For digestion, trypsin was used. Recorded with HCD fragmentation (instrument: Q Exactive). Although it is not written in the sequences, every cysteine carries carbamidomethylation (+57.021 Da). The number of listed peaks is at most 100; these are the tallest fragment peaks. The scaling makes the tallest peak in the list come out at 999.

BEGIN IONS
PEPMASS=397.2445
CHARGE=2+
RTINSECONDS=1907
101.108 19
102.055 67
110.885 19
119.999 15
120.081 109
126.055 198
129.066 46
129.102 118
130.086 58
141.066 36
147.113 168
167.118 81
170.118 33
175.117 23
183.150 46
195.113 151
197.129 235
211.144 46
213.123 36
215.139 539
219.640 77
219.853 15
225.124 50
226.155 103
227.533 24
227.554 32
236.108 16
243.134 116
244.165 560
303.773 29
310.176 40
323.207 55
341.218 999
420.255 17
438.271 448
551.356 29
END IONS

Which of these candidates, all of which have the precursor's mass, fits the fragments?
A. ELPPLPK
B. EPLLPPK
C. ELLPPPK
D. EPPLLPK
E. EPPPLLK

C, ELLPPPK. b and y ions matched in the spectrum: 4 for A, 3 for B, 7 for C, 2 for D and 1 for E.

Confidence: 99%
Fragment ions: immonium K = 101.11, a1 = 102.06, y1-H2O = 129.10, y1-NH3 = 130.09, y1 = 147.11, int. PP-CO = 167.12, int. LP-CO = 183.15, int. PP = 195.11, int. LP = 211.14, a2 = 215.14, y4++ = 219.64, b2-H2O = 225.12, y2-H2O = 226.16, b2 = 243.13, y2 = 244.17, y3-H2O = 323.21, y3 = 341.22, y4 = 438.27, y5 = 551.36